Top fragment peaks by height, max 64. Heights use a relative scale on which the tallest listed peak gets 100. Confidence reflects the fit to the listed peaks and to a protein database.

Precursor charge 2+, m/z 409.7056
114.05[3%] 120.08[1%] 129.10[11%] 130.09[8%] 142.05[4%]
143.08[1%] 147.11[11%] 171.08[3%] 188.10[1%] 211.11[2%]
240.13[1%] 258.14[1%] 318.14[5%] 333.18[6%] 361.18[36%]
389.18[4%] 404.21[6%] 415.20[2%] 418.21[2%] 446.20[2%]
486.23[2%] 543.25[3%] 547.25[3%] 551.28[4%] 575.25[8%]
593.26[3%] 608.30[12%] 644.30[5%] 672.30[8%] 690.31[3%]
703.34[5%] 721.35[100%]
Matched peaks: y1 147.11 | y3 333.18 | y5 593.26 | y6 721.35 | y6++ 361.18 | b4 486.23 | b5 543.25 | b6 672.30 | y1-H2O 129.10 | y1-NH3 130.09 | y2-H2O 258.14 | y4-H2O 446.20 | y5-H2O 575.25 | y6-H2O 703.34 | a6 644.30 | int KEM 389.18
Proposed sequence: PKEMGEK (prob. 0.99)
Calculated mass: 817.4004 Da
Precursor error: -4.6 ppm
Cleavages seen: 5 of 6
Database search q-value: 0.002

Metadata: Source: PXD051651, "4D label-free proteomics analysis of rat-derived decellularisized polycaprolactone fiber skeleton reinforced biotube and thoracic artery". The sample derives from Rattus norvegicus. The sample: material: decellularized polycaprolactone fiber reinforced biotube. Proteins were digested with trypsin. Fragmentation: HCD; instrument: Orbitrap Fusion.